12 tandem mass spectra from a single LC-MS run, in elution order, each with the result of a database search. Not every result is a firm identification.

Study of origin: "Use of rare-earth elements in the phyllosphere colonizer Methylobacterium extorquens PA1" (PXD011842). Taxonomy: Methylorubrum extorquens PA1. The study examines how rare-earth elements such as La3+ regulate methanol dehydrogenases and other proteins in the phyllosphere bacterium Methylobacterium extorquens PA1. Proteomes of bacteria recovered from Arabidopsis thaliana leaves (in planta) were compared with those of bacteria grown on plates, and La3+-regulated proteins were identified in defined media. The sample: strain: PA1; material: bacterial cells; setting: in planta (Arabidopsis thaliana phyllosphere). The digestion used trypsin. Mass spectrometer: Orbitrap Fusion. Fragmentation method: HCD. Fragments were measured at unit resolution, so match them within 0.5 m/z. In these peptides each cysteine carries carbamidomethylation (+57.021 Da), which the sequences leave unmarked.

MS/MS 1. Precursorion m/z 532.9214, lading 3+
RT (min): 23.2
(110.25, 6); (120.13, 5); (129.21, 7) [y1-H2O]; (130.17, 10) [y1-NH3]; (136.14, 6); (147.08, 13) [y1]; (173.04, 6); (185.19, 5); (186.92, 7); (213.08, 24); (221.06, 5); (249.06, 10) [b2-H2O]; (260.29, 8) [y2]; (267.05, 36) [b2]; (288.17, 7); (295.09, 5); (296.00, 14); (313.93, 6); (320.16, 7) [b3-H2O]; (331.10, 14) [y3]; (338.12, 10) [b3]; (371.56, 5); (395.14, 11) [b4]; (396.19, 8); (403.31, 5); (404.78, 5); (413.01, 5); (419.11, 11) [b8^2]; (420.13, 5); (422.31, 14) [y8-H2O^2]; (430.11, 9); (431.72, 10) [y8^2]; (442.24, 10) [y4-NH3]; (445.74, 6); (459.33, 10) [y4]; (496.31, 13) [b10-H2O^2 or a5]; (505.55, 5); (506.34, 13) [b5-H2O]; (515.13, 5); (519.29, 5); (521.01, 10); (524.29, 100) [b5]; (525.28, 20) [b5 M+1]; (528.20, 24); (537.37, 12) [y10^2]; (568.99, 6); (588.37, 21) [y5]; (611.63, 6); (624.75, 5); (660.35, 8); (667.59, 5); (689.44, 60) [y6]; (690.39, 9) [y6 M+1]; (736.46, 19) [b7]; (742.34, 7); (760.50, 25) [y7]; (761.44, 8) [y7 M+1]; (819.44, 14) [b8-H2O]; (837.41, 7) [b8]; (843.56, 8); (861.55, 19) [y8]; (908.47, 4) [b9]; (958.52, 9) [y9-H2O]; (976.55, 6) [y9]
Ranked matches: {"HEAGEPDTATEQALK": "near certain"}
Mods: none
Share of listed intensity explained: 70%
Bond coverage: 13 of 14
Neutral mass: 1595.742 Da
Stretches of unproven order: H1-E2

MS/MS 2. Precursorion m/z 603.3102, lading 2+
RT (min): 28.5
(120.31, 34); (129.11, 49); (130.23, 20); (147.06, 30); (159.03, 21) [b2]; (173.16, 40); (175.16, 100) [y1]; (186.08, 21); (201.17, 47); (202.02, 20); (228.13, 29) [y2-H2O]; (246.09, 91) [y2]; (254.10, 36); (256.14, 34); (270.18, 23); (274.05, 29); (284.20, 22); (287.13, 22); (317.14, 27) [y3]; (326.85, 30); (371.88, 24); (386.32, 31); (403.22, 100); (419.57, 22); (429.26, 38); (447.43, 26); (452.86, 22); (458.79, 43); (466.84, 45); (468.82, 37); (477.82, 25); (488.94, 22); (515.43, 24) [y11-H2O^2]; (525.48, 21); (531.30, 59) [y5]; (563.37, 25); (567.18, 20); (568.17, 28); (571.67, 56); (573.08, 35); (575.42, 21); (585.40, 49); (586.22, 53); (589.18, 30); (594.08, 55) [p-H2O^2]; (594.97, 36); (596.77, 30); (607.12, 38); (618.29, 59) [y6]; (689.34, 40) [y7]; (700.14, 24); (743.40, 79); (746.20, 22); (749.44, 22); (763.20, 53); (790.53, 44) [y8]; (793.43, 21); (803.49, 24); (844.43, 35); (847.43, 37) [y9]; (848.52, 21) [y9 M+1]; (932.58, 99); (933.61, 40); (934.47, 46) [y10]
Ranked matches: {"ASLSGTASVDAAR": "near certain"}
Mods: none
Share of listed intensity explained: 27%
Bond coverage: 10 of 12
Species: Methylorubrum extorquens
Neutral mass: 1204.606 Da
Stretches of unproven order: A1-S2, V9-D10

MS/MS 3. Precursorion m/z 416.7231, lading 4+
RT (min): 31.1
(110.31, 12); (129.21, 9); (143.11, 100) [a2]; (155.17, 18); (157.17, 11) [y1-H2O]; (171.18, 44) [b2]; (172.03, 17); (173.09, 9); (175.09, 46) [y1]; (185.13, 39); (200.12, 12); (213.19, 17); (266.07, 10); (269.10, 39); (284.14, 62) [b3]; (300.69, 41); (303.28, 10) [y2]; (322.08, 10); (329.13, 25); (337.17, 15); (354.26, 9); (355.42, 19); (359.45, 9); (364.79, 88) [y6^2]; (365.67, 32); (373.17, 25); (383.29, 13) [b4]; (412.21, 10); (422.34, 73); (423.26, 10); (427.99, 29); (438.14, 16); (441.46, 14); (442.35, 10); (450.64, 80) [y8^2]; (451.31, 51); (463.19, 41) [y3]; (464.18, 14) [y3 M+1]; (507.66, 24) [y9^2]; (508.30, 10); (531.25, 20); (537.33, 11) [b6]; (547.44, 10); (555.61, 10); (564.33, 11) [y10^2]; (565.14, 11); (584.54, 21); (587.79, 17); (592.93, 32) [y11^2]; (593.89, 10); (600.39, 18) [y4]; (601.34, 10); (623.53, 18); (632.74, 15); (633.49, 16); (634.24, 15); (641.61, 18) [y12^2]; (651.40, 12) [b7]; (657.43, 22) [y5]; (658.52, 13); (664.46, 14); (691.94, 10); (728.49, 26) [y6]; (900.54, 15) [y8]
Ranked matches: {"AVLVPGNIGDAGHCKR": "near certain"}
Mods: only the fixed ones
Share of listed intensity explained: 47%
Bond coverage: 13 of 15
Species: Methylorubrum extorquens
Neutral mass: 1662.863 Da
Stretches of unproven order: A1-V2, G9-D10

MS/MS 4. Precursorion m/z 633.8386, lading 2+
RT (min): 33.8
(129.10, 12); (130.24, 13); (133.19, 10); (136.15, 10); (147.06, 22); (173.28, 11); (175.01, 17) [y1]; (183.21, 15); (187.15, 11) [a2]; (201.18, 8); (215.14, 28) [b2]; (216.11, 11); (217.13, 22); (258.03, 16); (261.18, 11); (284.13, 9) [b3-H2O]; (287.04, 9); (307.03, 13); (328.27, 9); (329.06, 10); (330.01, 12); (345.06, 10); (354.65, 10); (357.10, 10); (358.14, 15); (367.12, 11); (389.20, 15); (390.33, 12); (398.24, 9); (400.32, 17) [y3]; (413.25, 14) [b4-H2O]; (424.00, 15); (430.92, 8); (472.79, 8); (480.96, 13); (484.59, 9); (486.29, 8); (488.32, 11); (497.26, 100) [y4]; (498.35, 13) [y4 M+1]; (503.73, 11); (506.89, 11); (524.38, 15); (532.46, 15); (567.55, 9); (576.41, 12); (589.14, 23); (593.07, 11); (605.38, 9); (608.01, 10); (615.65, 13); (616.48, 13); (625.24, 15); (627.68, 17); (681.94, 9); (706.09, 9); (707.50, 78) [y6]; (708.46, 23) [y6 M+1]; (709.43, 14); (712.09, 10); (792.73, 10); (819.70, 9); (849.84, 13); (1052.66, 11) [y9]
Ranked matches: {"LTSEEPIPPQR": "near certain"}
Mods: none
Share of listed intensity explained: 34%
Bond coverage: 5 of 10
Neutral mass: 1265.663 Da
Stretches of unproven order: L1-T2, S3-E5, P6-I7, P9-Q10

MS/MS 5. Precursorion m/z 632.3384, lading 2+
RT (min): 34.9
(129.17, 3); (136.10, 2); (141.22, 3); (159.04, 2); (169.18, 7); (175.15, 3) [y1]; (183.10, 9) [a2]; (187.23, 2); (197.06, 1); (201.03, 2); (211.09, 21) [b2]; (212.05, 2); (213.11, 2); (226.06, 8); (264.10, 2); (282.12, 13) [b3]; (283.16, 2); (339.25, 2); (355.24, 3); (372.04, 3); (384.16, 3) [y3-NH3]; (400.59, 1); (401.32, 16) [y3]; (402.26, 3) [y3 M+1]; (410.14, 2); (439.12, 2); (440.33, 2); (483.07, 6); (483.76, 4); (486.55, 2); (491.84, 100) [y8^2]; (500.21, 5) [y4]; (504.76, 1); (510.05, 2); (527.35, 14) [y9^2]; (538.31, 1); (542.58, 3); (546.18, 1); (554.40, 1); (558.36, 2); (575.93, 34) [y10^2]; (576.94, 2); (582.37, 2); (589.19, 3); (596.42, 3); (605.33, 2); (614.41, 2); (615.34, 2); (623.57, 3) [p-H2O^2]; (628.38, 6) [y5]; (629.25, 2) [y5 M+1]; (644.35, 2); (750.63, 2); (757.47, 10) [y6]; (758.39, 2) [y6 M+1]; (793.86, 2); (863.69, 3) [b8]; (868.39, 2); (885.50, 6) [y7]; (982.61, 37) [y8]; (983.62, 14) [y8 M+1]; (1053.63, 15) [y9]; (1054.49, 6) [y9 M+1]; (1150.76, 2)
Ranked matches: {"LPAPQEQVPER": "near certain"}
Mods: none
Share of listed intensity explained: 77%
Bond coverage: 9 of 10
Neutral mass: 1262.662 Da
Stretches of unproven order: P9-E10

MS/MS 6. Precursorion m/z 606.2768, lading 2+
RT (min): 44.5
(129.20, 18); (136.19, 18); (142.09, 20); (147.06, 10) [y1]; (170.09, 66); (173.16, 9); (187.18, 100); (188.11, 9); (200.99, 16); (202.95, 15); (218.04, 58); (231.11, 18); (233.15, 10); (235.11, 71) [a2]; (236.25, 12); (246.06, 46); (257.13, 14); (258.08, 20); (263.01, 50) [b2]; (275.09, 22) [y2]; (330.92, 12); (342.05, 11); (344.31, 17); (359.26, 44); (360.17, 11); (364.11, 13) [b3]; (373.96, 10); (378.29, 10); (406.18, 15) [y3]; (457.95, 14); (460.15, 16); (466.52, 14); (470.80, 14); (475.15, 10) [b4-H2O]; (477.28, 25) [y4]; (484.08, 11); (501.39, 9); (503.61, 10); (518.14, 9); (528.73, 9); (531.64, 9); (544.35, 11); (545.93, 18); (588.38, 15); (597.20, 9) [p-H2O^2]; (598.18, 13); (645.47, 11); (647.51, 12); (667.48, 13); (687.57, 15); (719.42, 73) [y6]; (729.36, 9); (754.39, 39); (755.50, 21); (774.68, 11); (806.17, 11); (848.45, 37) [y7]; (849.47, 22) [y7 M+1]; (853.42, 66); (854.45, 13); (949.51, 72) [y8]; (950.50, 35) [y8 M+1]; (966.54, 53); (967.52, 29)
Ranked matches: {"MMTEIEAMQK": "near certain"}
Mods: none
Share of listed intensity explained: 31%
Bond coverage: 7 of 9
Species: Methylorubrum extorquens
Neutral mass: 1210.539 Da
Stretches of unproven order: I5-E6

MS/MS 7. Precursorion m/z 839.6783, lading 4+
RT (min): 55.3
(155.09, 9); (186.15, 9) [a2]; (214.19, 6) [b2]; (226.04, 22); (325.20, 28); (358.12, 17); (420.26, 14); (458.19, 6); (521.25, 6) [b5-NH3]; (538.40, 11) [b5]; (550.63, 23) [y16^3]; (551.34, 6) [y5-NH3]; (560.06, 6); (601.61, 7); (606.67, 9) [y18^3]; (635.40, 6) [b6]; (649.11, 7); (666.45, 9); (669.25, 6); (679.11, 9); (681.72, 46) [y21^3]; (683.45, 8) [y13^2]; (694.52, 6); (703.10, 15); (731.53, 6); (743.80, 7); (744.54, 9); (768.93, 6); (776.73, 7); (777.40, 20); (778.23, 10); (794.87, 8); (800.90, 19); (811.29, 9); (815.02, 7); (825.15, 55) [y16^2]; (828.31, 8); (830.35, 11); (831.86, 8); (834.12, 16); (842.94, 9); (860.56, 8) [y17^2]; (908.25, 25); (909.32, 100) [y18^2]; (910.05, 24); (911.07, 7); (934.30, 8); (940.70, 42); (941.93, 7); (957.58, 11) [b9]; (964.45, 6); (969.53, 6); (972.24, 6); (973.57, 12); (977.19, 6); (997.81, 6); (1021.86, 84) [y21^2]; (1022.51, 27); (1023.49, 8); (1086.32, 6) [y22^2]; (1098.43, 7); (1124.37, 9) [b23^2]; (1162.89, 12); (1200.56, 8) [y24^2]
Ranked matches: {"NVPVQPPPQPMEPGAPAPGEGAETRPSVPAQPR": "very likely"}
Mods: none
Share of listed intensity explained: 44%
Bond coverage: 11 of 32
Neutral mass: 3354.684 Da
Stretches of unproven order: N1-V2, P3-Q5, P7-Q9, P10-M11, P13-A15, P18-E20, G21-E23, T24-R33

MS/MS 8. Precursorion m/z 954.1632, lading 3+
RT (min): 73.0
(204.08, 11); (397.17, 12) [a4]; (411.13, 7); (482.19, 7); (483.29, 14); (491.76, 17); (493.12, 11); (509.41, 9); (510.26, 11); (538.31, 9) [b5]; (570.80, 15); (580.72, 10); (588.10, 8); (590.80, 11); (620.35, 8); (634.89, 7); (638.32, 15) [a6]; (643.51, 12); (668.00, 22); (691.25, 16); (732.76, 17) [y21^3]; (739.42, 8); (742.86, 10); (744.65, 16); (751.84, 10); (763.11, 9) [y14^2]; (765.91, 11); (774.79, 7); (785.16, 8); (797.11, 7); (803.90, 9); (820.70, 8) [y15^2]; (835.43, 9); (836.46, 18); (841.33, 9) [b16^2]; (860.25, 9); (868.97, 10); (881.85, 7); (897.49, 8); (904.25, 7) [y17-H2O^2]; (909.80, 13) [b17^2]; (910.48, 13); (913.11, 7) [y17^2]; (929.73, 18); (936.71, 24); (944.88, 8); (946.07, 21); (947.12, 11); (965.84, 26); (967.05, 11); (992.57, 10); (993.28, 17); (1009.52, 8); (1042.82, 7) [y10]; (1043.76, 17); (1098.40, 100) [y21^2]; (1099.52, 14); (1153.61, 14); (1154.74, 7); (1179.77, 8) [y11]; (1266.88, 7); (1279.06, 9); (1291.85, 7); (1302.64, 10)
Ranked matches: {"GYGFIQPDTGGKDVFVHISAVQQAGLR": "very likely"}
Mods: none
Share of listed intensity explained: 27%
Bond coverage: 7 of 26
Species: Methylorubrum extorquens
Neutral mass: 2859.468 Da
Stretches of unproven order: G1-I5, P7-G10, G11-K12, V14-V16, I18-R27

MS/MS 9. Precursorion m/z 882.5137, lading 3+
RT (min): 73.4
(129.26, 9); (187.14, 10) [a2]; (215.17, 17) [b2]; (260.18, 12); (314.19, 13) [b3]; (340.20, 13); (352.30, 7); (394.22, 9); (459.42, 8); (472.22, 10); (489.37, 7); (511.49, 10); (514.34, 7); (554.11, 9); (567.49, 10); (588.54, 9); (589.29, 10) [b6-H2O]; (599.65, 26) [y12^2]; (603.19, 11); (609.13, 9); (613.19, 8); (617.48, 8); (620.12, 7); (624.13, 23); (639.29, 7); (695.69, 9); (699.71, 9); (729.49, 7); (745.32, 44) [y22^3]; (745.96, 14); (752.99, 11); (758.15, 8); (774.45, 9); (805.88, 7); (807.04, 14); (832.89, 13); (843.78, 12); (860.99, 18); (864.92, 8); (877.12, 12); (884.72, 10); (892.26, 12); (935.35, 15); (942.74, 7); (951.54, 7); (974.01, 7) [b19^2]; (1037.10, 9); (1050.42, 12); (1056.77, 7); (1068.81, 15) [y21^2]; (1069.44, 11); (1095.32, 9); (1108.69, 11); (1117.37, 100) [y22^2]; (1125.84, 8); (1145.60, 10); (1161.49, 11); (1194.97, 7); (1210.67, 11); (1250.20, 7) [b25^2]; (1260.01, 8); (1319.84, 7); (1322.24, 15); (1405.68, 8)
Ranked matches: {"TIVVPPKAPIVAFDPADKSILTPGAK": "very likely"}
Mods: none
Share of listed intensity explained: 32%
Bond coverage: 7 of 25
Neutral mass: 2644.519 Da
Stretches of unproven order: T1-I2, P6-D14, P15-S19, I20-A25

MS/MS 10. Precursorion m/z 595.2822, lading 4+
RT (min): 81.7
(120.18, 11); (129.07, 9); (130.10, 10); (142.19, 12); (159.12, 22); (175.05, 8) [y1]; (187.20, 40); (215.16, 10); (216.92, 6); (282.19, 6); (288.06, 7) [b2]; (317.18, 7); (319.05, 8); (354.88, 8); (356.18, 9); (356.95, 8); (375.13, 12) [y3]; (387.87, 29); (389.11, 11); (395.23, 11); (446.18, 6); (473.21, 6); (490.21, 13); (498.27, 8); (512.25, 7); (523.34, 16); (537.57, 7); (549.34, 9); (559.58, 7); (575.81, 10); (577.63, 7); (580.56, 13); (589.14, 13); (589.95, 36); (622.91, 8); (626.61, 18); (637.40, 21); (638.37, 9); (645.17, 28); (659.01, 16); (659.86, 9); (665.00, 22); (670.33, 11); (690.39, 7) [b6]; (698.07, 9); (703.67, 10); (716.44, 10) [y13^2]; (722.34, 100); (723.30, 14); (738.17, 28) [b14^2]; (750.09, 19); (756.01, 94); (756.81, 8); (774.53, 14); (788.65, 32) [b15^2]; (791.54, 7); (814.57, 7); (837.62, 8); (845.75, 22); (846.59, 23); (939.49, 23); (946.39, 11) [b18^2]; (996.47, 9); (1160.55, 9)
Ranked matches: {"[+42.0106]-MNAM[+15.9949]ALSVAVAPEMTEDALAER": "long shot", "YGLAEAVIDREDACCQHTIR via the M+1 peak": "long shot", "[+42.0106]-MNAMALSVAVAPEM[+15.9949]TEDALAER": "long shot", "[+42.0106]-M[+15.9949]NAMALSVAVAPEMTEDALAER": "long shot"}
Neutral mass: 2377.100 Da

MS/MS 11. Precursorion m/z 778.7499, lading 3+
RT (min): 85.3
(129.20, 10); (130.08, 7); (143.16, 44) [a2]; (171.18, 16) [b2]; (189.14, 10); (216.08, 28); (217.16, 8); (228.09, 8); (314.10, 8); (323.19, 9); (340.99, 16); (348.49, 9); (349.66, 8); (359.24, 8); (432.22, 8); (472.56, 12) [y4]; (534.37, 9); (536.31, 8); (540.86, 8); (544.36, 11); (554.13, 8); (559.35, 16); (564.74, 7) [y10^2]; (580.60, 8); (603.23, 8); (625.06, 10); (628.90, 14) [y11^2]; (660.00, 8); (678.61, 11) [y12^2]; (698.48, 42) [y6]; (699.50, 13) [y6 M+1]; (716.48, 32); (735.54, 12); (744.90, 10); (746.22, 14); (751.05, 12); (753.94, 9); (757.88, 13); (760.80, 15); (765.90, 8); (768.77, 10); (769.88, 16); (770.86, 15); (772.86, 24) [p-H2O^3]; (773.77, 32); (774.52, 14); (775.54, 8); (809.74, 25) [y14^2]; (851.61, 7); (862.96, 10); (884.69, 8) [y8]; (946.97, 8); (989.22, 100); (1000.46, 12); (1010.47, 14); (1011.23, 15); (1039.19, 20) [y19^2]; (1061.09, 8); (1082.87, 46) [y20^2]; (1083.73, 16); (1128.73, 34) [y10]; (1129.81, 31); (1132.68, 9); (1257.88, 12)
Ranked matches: {"GLSTGADDYVVKPFSVPELLAR": "very likely"}
Mods: none
Share of listed intensity explained: 31%
Bond coverage: 9 of 21
Neutral mass: 2333.228 Da
Stretches of unproven order: G1-L2, T4-D8, Y9-V10, P13-F14, S15-V16, P17-E18, L19-R22

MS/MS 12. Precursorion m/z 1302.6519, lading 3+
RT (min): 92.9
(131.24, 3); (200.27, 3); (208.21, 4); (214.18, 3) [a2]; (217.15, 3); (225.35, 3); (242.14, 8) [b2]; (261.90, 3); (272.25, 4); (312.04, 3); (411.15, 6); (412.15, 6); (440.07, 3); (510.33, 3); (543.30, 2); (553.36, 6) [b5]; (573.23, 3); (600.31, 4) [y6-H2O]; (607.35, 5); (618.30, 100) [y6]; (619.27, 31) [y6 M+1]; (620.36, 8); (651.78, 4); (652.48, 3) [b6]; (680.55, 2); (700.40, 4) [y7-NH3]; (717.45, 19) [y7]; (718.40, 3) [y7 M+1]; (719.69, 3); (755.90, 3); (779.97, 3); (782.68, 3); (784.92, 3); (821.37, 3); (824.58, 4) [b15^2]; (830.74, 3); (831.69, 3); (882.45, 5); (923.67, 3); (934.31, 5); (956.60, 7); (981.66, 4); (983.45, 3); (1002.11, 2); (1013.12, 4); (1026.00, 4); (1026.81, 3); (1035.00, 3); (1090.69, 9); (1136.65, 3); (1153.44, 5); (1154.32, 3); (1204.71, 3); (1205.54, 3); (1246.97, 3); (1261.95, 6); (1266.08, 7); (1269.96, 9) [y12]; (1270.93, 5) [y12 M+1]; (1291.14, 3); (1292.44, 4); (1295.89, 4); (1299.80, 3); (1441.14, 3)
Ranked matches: {"LQPDVVVPMHCSGLNFALEAQAQMPENVIVPTTGSR": "very likely"}
Mods: only the fixed ones
Share of listed intensity explained: 50%
Bond coverage: 7 of 35
Neutral mass: 3904.934 Da
Stretches of unproven order: L1-Q2, P3-V5, V7-N15, F16-M24, P25-I29, P31-R36